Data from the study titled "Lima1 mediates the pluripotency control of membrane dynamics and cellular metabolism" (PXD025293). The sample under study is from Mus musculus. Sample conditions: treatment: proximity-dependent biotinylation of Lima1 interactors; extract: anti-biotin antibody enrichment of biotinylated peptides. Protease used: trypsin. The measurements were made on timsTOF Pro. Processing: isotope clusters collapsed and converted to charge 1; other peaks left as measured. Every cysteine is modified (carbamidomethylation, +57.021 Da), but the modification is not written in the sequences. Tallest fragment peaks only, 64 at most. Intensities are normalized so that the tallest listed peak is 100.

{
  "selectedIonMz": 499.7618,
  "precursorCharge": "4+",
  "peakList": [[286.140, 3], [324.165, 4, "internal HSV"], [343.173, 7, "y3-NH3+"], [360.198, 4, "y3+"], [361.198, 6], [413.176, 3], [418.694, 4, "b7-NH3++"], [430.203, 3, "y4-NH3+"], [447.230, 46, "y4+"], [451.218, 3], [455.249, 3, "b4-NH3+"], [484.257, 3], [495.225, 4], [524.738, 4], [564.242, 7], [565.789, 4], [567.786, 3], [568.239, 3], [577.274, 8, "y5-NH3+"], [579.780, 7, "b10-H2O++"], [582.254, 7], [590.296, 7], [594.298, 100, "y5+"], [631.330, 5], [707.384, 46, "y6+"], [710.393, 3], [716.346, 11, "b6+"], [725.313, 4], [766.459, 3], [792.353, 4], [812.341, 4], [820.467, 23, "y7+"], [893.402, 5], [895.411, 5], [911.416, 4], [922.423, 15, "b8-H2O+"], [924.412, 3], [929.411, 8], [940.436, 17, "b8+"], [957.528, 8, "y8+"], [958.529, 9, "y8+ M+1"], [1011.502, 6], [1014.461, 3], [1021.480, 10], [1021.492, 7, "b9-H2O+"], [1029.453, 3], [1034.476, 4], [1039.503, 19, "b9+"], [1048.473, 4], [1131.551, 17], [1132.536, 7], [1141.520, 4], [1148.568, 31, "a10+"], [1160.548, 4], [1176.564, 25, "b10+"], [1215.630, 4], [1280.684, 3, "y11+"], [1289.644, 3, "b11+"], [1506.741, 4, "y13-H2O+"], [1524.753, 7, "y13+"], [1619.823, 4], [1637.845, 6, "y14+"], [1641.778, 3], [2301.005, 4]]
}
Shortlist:
1. KTELEDHSVHLLFSANR | 99%
Elemental formula: C87H138N26O28 | Precursor error: +0.4 ppm | Share of listed intensity explained: 70% | Cleavages seen: 10 of 16 | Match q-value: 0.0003 | From protein: Thymidylate kinase (Dtymk, P97930) | Taxon: Mus musculus | Neutral mass: 1995.018 Da | Stretches of unproven order: K1-E3, E5-D6, H7-S8, A15-R17